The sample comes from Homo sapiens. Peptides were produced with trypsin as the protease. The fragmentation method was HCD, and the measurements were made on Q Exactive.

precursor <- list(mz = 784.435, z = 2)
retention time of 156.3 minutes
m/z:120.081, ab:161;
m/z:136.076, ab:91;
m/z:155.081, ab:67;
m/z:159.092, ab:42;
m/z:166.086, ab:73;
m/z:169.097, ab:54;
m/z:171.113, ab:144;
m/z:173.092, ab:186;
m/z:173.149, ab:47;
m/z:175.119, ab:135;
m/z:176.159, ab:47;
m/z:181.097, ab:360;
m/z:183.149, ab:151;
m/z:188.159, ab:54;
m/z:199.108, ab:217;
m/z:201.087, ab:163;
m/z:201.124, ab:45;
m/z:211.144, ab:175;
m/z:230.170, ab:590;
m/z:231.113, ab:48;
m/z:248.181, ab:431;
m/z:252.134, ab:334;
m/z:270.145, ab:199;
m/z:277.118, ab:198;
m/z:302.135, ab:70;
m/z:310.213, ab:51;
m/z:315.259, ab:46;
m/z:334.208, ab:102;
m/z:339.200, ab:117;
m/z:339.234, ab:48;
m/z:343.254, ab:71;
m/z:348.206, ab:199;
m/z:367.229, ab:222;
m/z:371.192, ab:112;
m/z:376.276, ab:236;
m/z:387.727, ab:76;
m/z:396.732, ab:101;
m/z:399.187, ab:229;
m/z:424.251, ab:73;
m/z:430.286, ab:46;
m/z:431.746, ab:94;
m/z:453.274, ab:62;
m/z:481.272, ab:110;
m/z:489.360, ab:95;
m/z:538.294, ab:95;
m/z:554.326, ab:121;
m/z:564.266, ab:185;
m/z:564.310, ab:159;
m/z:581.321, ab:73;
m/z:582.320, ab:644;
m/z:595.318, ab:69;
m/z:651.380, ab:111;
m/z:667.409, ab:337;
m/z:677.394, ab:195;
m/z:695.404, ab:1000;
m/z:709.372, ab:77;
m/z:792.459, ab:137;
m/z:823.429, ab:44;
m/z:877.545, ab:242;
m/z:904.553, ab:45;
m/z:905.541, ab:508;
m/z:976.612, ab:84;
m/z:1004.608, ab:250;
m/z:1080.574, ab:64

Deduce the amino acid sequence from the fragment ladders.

The uncharged mass of the precursor at m/z 784.435 (2+) is 1566.855 Da.

b ions read from the N-terminal end; the starting point is a proton (1.007):
b1 367.229: +366.222 = H with the terminal +229.16
b2 424.251: +57.022 = G
b3 481.272: +57.021 = G
b4 582.320: +101.048 = T
b5 695.404: +113.084 = L/I
b6 792.459: +97.055 = P
b7 905.541: +113.082 = L/I
b8 1004.608: +99.067 = V
Last b ion to whole peptide (MH+, less water): 545.24 = unidentified residues

So far the sequence reads (tmt)-HGGTLPLV{545.24}, with masses in place of the unread parts. Mass does not tell L from I, so L stands for either.

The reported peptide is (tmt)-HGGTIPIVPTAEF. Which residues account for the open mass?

545.24 = PTAEF (calculated 545.249)
The peptide's calculated mass is 1566.861 Da.

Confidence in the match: confident
Ion assignments: 120.08: imm. F | 166.09: y1 | 230.17: whole tag | 252.13: int PTA-H2O | 270.15: int PTA | 277.12: y2-H2O | 302.14: int TAE | 310.21: int PIV | 339.23: a1 | 367.23: b1 | 387.73: b6-H2O++ | 396.73: b6++ | 399.19: int PTAE | 424.25: b2 | 453.27: b7++ | 481.27: b3 | 554.33: a4 | 564.27: y5 | 564.31: b4-H2O | 582.32: b4 | 667.41: a5 | 677.39: b5-H2O | 695.40: b5 | 792.46: b6 | 877.55: a7 | 905.54: b7 | 976.61: a8 | 1004.61: b8